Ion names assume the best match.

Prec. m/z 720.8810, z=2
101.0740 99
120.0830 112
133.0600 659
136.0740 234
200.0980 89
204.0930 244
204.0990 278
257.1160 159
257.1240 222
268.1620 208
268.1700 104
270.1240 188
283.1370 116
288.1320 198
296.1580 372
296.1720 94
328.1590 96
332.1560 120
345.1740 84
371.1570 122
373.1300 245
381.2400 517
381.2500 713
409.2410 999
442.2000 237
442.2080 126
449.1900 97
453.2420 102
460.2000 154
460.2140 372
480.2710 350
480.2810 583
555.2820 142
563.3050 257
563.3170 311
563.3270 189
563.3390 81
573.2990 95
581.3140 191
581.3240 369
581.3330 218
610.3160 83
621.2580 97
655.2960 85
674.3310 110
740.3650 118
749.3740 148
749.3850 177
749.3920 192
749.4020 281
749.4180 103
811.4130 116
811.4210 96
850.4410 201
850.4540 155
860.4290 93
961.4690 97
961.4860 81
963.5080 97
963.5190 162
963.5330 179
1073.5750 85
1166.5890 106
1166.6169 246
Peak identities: 133.0600 [y1 +N]; 204.0990 [y2 +A]; 332.1560 [y4 +GA]; 460.2140 [y5 +Q]; 573.2990 [y6 +I]; 860.4290 [y8 +WT]; 961.4690 [y9 +T]; 296.1580 [b3 +[Gln->pyro-Glu]-QLA]; 409.2410 [b4 +L]; 480.2810 [b5 +A]; 581.3330 [b6 +T]; 1166.6169 [b11]; 257.1240 [y3-H2O]; 563.3170 [b6-H2O]; 749.4020 [b7-H2O]; 850.4410 [b8-H2O]; 963.5330 [b9-H2O]; 268.1620 [a3]; 381.2500 [a4]; 270.1240 [int(TW-H2O)]; 288.1320 [int(TW)]; 328.1590 [int(QGAA)]
What it could be:
  [Gln->pyro-Glu]-QLALATWTIQGAAN | secure
Elemental formula: C65H101N17O20 | Calculated monoisotopic mass: 1439.7409 Da | Mass error: +4.6 ppm | Matched intensity: 51% | Bonds covered: 10 of 13 | From protein: Transferrin receptor protein 1 (TFRC, P02786) | Organism: Homo sapiens | Observed mass: 1439.747 Da | Stretches of unproven order: Q1-A3, W7-T8

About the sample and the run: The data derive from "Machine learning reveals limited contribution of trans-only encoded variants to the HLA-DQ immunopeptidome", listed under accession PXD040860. In terms of species, the sample is from Homo sapiens. Prep note: protease digestion skipped. Note that the instrument was TripleTOF 5600.